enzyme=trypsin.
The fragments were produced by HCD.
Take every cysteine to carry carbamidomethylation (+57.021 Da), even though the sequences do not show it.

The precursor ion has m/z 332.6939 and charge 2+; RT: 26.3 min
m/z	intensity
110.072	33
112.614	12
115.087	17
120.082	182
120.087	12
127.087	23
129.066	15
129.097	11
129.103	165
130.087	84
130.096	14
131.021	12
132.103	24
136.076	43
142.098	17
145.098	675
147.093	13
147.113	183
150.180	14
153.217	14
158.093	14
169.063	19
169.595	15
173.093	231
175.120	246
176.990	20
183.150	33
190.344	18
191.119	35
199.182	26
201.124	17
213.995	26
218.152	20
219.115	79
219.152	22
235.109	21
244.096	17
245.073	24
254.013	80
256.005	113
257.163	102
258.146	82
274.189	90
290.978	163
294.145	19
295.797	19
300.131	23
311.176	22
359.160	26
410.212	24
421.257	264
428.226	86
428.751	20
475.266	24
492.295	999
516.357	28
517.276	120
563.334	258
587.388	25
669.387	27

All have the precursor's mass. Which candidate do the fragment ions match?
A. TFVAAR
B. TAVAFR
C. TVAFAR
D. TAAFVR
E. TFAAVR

TAAFVR, choice D.

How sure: 99%
What each peak is: y1 (175.12), y2 (274.19), y3 (421.26), y4 (492.30), y5 (563.33), b2 (173.09), y1-NH3 (158.09), y2-NH3 (257.16), y4-NH3 (475.27), a2 (145.10), internal AF-CO (191.12), internal AF (219.12), immonium F (120.08)